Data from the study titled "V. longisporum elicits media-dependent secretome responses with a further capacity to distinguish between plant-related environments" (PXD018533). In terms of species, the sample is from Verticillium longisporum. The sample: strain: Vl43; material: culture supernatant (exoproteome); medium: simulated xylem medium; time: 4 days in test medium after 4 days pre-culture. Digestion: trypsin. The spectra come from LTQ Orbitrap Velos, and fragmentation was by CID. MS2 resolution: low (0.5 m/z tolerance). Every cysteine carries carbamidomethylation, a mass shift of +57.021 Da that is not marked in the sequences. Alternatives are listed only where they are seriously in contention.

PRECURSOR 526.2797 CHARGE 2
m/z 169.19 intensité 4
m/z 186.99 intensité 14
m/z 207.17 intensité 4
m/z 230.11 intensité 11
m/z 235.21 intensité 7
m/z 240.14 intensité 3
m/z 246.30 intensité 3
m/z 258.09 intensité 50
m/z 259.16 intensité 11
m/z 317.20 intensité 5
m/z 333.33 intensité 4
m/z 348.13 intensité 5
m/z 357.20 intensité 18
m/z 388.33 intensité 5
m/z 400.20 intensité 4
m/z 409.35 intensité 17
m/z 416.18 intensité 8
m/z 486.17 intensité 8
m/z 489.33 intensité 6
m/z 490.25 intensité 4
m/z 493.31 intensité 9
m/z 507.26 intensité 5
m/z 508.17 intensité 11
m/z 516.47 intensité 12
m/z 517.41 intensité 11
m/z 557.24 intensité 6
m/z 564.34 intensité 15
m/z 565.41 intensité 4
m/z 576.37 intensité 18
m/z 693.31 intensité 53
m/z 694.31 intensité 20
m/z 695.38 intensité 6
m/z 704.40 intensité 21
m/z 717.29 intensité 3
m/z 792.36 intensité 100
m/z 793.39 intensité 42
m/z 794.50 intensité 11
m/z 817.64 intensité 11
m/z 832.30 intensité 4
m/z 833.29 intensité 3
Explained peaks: 704.40 -> y7; 576.37 -> y6; 409.35 -> y8^2; 817.64 -> y8; 235.21 -> b2; 489.33 -> y5; 317.20 -> y3; 388.33 -> y4; 348.13 -> b3; 207.17 -> a2; 246.30 -> y2
Call: SFIQSTAAAR - confident, 99%
Error: -0.9 ppm
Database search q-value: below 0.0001
Precursor neutral mass: 1050.545 Da
Order not shown by the fragments: S1-F2, A9-R10